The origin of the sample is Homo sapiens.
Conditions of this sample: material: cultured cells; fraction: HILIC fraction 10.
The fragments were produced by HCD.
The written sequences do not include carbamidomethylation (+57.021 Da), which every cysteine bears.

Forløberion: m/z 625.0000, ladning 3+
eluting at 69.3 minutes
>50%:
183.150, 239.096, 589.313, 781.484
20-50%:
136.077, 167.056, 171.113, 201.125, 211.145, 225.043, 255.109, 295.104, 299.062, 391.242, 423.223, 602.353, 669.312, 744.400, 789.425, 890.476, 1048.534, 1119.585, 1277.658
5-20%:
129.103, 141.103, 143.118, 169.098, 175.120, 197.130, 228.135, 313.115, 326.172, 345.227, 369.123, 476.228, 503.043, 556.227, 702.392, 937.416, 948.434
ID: LGGSAPISAASATSLGHFTK 99%
Mods: none
Explained intensity: 32%
Source protein: Serine/threonine-protein kinase WNK1 (WNK1, Q9H4A3)
Species: Homo sapiens
Residues the ladder does not order: L1-G2, S4-A5, P6-I7, S8-A9, S11-A12, G16-K20
Ions assigned: 129.103 y1-H2O, 143.118 a2, 171.113 b2, 228.135 b3, 589.313 y5, 702.392 y6, 744.400 y15 2+, 789.425 y7, 890.476 y8, 1048.534 y10, 1119.585 y11, 1277.658 y13